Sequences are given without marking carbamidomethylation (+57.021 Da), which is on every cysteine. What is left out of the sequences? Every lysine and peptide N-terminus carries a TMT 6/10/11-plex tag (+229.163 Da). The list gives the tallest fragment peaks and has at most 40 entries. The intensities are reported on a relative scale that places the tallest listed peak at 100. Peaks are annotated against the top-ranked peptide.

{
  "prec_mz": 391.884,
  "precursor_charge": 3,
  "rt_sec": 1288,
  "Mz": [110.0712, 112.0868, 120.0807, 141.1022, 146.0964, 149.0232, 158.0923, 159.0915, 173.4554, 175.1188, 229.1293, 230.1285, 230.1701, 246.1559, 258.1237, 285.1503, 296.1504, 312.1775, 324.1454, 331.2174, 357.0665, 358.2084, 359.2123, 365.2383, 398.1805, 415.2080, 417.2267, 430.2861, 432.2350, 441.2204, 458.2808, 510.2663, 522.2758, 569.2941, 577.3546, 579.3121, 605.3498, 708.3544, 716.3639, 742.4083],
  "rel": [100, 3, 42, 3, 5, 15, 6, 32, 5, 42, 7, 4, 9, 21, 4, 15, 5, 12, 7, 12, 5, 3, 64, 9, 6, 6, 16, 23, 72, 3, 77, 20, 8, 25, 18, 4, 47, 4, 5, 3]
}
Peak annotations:
110.07 → imm. H
112.09 → imm. R-NH3
120.08 → imm. F
158.09 → y1-NH3
159.09 → imm. W
175.12 → y1
229.13 → y2-NH3
230.13 → int(WA-CO)
230.17 → intact tag
246.16 → y2
258.12 → int(WA)
285.15 → y4++
296.15 → int(HW-CO)
324.15 → int(HW)
331.22 → a1
359.21 → b1
415.21 → y3-NH3
430.29 → a2
432.24 → y3
458.28 → b2
569.29 → y4
577.35 → a3
605.35 → b3
716.36 → y5
742.41 → b4
Proposed peptide: EVFHWAR
Estimated confidence: high
Modified residues: only the fixed ones; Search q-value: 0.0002; Protein: Cytoplasmic dynein 2 heavy chain 1 (DYNC2H1, Q8NCM8); Protein positions: 2211-2217; Organism: Homo sapiens; Observed mass: 1172.630 Da; Order not fixed by the main ion series: none

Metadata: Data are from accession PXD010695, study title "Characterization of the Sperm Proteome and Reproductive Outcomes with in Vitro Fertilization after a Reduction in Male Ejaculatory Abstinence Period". The sample is from Homo sapiens. Sperm proteins digested with trypsin; label-free LC-MS/MS proteomics and analysis of lysine modifications (trimethyl, butyryl, propionyl, malonyl). Sample conditions: material: sperm from semen; clinical group: normal. The protease used was trypsin. Measured on Orbitrap Fusion (HCD).